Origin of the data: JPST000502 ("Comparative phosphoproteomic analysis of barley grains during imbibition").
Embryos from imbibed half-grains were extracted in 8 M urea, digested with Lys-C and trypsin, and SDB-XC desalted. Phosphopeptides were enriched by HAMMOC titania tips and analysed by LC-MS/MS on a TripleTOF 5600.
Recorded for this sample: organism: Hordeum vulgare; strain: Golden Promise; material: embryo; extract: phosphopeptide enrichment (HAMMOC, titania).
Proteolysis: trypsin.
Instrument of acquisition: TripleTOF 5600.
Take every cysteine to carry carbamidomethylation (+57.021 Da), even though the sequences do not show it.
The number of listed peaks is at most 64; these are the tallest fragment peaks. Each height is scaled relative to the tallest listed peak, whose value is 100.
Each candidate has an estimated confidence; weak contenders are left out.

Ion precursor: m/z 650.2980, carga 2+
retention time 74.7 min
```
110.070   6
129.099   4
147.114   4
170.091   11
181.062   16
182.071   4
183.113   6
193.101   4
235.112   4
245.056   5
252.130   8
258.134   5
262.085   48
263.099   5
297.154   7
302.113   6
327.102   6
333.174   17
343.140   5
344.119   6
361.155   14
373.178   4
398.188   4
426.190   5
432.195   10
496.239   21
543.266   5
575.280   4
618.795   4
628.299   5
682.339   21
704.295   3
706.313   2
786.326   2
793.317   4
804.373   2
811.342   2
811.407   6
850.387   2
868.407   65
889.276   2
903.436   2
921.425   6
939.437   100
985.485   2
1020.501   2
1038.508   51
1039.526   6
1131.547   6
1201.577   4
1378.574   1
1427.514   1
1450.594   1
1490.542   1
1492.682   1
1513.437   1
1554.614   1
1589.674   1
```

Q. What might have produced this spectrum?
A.
#1 NM(+15.99)VAGESVYGEK (99%)

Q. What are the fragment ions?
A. 147.114 is y1, 245.056 is b2-NH3, 262.085 is b2, 297.154 is b3-CH4SO, 333.174 is y3, 343.140 is b3-H2O, 361.155 is b3, 426.190 is y8-NH3 2+, 432.195 is b4, 496.239 is y4, 682.339 is y6, 850.387 is y8-H2O, 868.407 is y8, 921.425 is y9-H2O, 939.437 is y9, 1020.501 is y10-H2O, 1038.508 is y10

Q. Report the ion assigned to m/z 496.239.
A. At m/z 496.239 the ion is y4, which denotes the last 4 residues (YGEK), charge 1+.